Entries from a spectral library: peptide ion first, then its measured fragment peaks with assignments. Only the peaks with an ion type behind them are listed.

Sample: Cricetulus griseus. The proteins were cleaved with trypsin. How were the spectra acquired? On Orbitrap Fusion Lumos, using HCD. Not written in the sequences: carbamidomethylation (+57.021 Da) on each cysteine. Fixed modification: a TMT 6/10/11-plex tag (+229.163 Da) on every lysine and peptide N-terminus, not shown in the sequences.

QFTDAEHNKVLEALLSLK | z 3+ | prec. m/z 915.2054
230.170 ... 100% "cleaved tag";
721.373 ... 38% "b4";
376.277 ... 37% "y1";
576.393 ... 33% "y3";
358.230 ... 28% "b1";
765.912 ... 22% "b9++ isotope";
689.477 ... 21% "y4";
921.453 ... 21% "b6";
489.361 ... 16% "y2";
330.235 ... 16% "a1";
815.446 ... 16% "b10++ isotope";
765.411 ... 16% "b9++";
873.598 ... 15% "y6";
1115.725 ... 13% "y8";
802.561 ... 12% "y5";
936.008 ... 11% "b12++";
1002.641 ... 11% "y7";
871.989 ... 10% "b11++ isotope";
505.299 ... 10% "b2";
792.411 ... 9% "b5";
971.527 ... 9% "b13++";
814.945 ... 8% "b10++";
1058.512 ... 8% "b7";
1173.560 ... 8% "b8 isotope";
1172.559 ... 7% "b8";
1215.795 ... 7% "y9 isotope";
1214.792 ... 6% "y9";
893.458 ... 6% "a6";
871.487 ... 6% "b11++";
1028.069 ... 5% "b14++";
606.346 ... 5% "b3";
1119.622 ... 5% "b16-NH3++";
477.303 ... 4% "a2";
120.081 ... 4% "imm. F";
1030.517 ... 4% "a7"
Est. probability: 0.99